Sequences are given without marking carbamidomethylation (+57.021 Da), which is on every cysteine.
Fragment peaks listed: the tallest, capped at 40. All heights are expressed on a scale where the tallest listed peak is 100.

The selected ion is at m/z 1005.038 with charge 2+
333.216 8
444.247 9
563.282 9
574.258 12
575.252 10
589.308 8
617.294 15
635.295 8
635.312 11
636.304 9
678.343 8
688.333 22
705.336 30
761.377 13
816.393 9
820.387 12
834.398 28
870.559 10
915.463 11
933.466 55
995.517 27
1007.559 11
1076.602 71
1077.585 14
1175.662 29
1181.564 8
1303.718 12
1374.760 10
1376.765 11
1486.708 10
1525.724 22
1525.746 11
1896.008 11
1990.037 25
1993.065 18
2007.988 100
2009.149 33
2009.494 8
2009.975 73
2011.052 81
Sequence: IEGATYAQVAPYIADIVSK (90%)
Modifications: none; Elemental formula: C92H145N21O29; Calculated monoisotopic mass: 2008.0517 Da; Matched intensity: 33%; Cleavages seen: 6 of 18; Neutral mass: 2008.061 Da
What each peak is:
333.22 → y3
617.29 → b6-H2O
635.30 → b6
688.33 → b7-H2O
816.39 → b8-H2O
834.40 → b8
915.46 → b9-H2O
933.47 → b9
1076.60 → y10
1175.66 → y11
1303.72 → y12
1374.76 → y13
1896.01 → y18

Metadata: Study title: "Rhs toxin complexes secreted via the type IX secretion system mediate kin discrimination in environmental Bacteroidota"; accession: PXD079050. Species of origin: Chryseobacterium nematophagum. Recorded for this sample: material: culture supernatant (secreted proteins); time: overnight culture; extract: TCA precipitation. Enzymatic digestion was performed using trypsin. For these measurements the instrument was timsTOF HT.